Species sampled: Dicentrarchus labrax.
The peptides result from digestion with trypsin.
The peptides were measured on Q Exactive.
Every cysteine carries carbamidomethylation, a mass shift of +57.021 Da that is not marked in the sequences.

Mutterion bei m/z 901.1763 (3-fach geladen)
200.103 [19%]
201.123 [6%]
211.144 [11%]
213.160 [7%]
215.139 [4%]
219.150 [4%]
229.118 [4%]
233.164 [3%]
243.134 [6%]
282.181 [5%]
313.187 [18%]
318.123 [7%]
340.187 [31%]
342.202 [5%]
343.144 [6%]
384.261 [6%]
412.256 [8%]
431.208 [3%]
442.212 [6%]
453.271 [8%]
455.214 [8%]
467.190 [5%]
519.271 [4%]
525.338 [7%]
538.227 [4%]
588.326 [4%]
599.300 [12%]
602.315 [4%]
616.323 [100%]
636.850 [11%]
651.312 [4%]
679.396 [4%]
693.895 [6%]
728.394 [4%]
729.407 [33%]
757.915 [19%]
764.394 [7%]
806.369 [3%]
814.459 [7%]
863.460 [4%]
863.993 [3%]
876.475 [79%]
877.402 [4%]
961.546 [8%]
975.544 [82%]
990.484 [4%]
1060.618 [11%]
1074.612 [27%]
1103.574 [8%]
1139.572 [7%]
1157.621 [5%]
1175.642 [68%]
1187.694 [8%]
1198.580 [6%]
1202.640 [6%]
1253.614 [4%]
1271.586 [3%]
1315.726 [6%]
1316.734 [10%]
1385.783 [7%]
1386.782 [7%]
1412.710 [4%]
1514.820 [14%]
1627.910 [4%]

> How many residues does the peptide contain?
Number of residues: 24.

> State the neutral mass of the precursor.
From (m/z − 1.00728) × 3 we get 2700.507 Da.

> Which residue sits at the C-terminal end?
Arginine (R)

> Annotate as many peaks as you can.
200.103 (b2), 211.144 (internal PI), 213.160 (internal LV), 215.139 (internal IE-CO), 243.134 (internal IE), 282.181 (internal LPA), 313.187 (b3), 318.123 (y2-NH3), 340.187 (internal PIE), 342.202 (internal ELV), 384.261 (a4), 412.256 (b4), 431.208 (y3-NH3), 442.212 (internal PALC), 453.271 (internal PIEL), 455.214 (internal DPIE), 467.190 (internal HDVD), 519.271 (y4), 525.338 (b5), 588.326 (b11 2+), 599.300 (y5-NH3), 616.323 (y5), 636.850 (b12 2+), 729.407 (y6), 757.915 (b14 2+), 814.459 (b15 2+), 863.993 (b16 2+), 876.475 (y7), 961.546 (b9), 975.544 (y8), 1060.618 (b10), 1074.612 (y9), 1157.621 (b11-H2O), 1175.642 (b11), 1187.694 (y10), 1316.734 (y11), 1385.783 (b13), 1386.782 (b13 M+1), 1514.820 (b14), 1627.910 (b15)

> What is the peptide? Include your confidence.
1) AQLVIIAHDVDPIELVVFLPALCR: very high, 99%

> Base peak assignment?
The peak at m/z 616.323 comes from y5, that is, the last 5 residues (PALCR), charge 1+.